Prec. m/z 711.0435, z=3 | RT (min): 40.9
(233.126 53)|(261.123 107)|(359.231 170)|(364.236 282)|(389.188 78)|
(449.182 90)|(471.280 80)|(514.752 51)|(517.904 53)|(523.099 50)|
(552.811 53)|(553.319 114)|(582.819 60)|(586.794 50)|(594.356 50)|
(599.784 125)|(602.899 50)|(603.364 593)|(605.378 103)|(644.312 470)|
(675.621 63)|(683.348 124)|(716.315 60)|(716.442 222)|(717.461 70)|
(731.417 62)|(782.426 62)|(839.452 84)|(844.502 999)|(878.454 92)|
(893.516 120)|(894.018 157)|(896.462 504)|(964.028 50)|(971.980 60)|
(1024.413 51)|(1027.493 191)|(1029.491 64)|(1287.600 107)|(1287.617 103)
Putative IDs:
* IHIPAALQPYMGGVTHIGGQA | 0.99
Chemical formula: C96H151N27O26S; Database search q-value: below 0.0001; Protein: Serine--tRNA ligase (serS, B8GX53); Taxon: Caulobacter vibrioides; Precursor neutral mass: 2130.109 Da
Peaks accounted for: {"261.123": "int(PY)", "364.236": "b3", "471.280": "b9^2", "552.811": "b10^2", "603.364": "b6", "644.312": "y13^2", "683.348": "y7", "716.442": "b7", "782.426": "y8", "839.452": "y9", "844.502": "b8", "878.454": "y10-H2O", "896.462": "y10", "1027.493": "y11", "1287.617": "y13"}

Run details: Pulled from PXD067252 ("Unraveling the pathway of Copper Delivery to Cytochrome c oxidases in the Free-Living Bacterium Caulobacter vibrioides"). This one is from Caulobacter vibrioides NA1000. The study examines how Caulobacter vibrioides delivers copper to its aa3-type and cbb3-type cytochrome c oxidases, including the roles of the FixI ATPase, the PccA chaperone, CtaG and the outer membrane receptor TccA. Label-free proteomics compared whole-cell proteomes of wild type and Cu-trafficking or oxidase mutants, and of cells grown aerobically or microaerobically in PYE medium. Experimental condition: strain: NA1000; material: whole cells. For digestion, trypsin was used. Data were collected on timsTOF Pro.